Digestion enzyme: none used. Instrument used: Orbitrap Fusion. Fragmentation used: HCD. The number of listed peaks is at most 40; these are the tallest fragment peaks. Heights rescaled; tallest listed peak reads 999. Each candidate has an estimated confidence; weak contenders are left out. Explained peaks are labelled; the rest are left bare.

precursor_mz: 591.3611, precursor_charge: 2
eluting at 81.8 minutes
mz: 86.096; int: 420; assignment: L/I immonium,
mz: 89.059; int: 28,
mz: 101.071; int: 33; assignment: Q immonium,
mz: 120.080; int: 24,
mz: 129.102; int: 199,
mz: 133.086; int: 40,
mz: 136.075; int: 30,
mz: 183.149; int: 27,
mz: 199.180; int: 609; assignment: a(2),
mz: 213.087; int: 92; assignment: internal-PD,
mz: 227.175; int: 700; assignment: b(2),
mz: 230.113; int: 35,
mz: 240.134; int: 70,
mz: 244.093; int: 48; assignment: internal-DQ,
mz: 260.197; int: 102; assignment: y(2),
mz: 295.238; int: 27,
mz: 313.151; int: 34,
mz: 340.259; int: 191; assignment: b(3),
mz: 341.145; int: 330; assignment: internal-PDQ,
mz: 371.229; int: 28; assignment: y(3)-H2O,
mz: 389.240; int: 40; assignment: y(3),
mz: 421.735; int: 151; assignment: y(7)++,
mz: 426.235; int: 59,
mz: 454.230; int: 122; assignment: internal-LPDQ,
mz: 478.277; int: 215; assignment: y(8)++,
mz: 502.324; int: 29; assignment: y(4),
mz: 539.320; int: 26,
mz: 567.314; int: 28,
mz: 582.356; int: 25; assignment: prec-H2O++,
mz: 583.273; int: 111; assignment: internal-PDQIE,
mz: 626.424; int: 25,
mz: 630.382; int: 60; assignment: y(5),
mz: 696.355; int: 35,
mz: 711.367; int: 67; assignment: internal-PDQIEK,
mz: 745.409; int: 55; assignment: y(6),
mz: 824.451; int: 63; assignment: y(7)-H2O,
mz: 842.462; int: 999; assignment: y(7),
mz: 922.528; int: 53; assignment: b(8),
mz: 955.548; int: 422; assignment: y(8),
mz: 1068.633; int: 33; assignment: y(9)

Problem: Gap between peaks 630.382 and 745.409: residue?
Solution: Delta = 115.027; match: aspartate (D) (residue mass 115.027).

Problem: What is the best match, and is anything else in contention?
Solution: LLLPDQIEKL 99%

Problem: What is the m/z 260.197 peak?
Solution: The peak at m/z 260.197 belongs to y(2), i.e. the last 2 residues (KL), charge 1+.

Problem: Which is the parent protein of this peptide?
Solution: Oxidation resistance protein 1 (OXR1, Q8N573), residues 714 to 723.